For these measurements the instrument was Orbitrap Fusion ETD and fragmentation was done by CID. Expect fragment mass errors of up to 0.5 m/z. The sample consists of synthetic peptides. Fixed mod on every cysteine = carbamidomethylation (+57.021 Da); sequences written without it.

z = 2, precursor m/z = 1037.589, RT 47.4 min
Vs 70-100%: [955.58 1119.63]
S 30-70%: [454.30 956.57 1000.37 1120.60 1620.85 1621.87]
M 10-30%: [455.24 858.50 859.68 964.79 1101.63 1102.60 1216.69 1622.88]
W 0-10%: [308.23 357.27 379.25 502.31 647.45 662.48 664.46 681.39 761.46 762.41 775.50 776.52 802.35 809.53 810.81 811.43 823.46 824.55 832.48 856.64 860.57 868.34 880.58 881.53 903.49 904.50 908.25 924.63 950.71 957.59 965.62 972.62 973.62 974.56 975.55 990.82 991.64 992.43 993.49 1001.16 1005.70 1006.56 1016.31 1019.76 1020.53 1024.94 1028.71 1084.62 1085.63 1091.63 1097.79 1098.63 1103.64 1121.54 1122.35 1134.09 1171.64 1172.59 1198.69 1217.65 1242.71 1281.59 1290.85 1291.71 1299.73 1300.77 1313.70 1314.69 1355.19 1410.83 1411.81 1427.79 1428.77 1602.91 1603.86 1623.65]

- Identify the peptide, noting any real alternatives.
  1. ILIHGLQGASEPPPPLPPLAG [99%]

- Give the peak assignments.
  955.58 is y10 | 1119.63 is b11 | 1621.87 is b16 iso1 | 1620.85 is b16 | 956.57 is y10 iso1 | 1000.37 is b20++ | 1120.60 is b11 iso1 | 454.30 is y5 | 964.79 is b19++ | 1101.63 is b11-H2O | 858.50 is y9 | 1216.69 is b12 | 455.24 is y5 iso1 | 903.49 is b9 | 761.46 is y8 | 1217.65 is b12 iso1 | 1313.70 is b13 | 775.50 is b7 | 1171.64 is y12 | 904.50 is b9 iso1 | 1299.73 is y14 | 1028.71 is prec-H2O++ | 762.41 is y8 iso1 | 1314.69 is b13 iso1 | 1300.77 is y14 iso1 | 1172.59 is y12 iso1 | 1084.62 is y11 | 1602.91 is b16-H2O | 647.45 is b6 | 973.62 is b10-NH3 | 664.46 is y7 | 1085.63 is y11 iso1 | 776.52 is b7 iso1

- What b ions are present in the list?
  b6, b7, b9, b11, b12, b13, b16, b19 and b20.